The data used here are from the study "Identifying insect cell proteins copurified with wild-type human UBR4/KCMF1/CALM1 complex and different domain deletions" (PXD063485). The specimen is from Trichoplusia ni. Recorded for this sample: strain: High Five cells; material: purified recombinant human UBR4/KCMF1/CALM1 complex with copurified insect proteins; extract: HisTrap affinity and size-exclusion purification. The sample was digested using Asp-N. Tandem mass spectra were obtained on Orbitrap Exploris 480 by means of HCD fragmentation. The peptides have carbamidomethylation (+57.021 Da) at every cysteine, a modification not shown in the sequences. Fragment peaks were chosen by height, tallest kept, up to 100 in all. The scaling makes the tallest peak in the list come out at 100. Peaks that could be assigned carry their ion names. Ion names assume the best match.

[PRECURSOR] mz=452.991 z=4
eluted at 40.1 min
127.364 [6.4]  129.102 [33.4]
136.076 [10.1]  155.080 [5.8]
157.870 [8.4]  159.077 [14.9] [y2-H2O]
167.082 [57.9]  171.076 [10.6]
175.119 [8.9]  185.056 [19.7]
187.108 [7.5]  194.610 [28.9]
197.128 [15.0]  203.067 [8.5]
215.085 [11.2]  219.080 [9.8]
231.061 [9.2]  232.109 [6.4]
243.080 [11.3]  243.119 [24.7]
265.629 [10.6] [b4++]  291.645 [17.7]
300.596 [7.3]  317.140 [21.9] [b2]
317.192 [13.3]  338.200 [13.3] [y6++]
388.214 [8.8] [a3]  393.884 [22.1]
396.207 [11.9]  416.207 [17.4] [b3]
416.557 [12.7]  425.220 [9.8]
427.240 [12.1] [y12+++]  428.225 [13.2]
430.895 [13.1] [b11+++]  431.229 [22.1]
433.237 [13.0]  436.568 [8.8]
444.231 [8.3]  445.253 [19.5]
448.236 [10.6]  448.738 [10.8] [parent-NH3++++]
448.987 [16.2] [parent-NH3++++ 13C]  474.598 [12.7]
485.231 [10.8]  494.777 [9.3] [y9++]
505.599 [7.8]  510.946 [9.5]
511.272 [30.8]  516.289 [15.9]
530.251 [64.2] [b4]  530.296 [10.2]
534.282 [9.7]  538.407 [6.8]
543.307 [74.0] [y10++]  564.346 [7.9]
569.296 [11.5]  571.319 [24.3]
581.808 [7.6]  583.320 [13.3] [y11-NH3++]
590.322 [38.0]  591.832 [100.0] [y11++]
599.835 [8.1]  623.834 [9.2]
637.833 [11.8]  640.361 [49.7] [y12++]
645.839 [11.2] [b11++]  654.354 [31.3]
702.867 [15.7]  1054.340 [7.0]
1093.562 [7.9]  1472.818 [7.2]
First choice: RCVNPPPLAERRVSAS, fairly confident
Calculated monoisotopic mass: 1807.9475 Da
Backbone bonds with an ion: 8 of 15
Observed mass: 1807.935 Da
Cleavage: one end was not made by the enzyme